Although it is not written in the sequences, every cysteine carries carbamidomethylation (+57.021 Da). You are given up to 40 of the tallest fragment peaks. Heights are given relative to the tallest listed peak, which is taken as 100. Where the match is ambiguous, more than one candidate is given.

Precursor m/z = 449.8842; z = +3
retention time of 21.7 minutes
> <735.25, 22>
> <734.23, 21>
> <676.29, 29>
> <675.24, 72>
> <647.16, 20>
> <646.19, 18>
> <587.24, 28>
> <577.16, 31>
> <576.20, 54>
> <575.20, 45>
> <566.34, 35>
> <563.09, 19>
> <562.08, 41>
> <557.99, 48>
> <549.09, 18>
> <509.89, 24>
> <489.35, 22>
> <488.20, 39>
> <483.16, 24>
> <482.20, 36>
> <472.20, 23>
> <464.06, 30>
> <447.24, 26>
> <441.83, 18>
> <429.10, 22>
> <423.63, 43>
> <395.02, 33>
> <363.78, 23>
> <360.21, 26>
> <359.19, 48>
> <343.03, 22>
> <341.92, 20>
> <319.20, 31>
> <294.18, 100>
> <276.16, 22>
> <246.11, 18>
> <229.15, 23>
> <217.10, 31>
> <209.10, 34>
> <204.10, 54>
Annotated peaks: 204.10 [y2] | 217.10 [b2] | 319.20 [y3] | 395.02 [y7^2] | 423.63 [y8^2] | 447.24 [y4] | 562.08 [y5] | 563.09 [y5 M+1] | 566.34 [y11^2] | 675.24 [y6] | 676.29 [y6 M+1]
Ranked matches:
1) DTNGDGILDKDGK: high, 99%
Calculated mass: 1346.6314 Da
Matched intensity: 32%
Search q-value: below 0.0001
Protein's organism: Bacillus subtilis
Measured neutral mass: 1346.631 Da

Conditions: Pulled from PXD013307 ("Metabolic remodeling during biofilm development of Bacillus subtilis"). The sample was obtained from Bacillus subtilis subsp. subtilis NCIB 3610 = ATCC 6051 = DSM 10. Recorded for this sample: strain: NCIB 3610; material: pellicle biofilm cells; time: 28 h. enzyme=trypsin. Dissociation method: HCD. Fragment masses are of low resolution, good to about 0.5 m/z.